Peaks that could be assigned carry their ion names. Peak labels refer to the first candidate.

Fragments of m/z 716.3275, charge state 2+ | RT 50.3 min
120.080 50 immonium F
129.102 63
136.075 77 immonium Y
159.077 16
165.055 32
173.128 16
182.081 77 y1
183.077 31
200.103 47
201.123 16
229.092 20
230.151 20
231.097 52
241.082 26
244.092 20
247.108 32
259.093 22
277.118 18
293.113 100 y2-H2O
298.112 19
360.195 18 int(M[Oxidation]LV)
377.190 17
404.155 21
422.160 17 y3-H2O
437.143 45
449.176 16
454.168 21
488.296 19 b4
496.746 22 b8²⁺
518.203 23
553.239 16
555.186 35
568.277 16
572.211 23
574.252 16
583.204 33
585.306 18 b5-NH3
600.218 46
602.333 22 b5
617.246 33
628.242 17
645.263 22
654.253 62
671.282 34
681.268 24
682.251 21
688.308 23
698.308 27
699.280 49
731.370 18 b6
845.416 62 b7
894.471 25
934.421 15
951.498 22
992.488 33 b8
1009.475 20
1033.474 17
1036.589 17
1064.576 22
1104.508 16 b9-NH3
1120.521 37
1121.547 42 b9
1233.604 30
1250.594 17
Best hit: KM[Oxidation]LVNENFEEY - 99%
Calculated mass: 1430.6388 Da
Bond coverage: 7 of 10
Protein match: Retinol-binding protein 1 (RBP1, P09455)
Location: 10-20
Order taken from the database: K1-V4

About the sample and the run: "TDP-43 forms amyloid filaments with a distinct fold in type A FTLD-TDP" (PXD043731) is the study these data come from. The sample was prepared from Homo sapiens. The peptides result from digestion with chymotrypsin. Tandem mass spectra were obtained on Orbitrap Eclipse by means of HCD fragmentation.